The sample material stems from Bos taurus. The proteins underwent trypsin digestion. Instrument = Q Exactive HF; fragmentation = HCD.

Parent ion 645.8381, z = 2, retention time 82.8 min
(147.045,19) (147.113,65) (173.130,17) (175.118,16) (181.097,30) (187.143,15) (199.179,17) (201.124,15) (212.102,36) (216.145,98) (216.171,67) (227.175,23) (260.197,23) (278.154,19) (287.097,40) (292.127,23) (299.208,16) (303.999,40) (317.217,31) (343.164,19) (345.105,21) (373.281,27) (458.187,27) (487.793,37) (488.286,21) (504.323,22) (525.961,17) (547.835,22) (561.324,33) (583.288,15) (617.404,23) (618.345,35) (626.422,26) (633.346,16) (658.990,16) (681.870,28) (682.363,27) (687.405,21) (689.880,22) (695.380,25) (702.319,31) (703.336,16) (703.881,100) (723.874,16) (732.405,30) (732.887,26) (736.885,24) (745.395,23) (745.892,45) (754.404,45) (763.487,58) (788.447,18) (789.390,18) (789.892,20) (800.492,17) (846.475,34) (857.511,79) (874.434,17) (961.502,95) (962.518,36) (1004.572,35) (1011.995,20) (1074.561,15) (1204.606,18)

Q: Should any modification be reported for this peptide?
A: No, none.

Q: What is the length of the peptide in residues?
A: 12 residues in total.

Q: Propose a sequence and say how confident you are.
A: DGNFGLQELGLK
Match confidence: confident
Other contenders: -

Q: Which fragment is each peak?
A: y1 at 147.113; y2 at 260.197; b3 at 287.097; y3-H2O at 299.208; y3 at 317.217; y6 at 687.405; y7 at 800.492; y8 at 857.511; y9 at 1004.572

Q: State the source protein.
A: Receptor protein-tyrosine kinase (ERBB4, A0A3Q1MCI9), residues 126 to 137.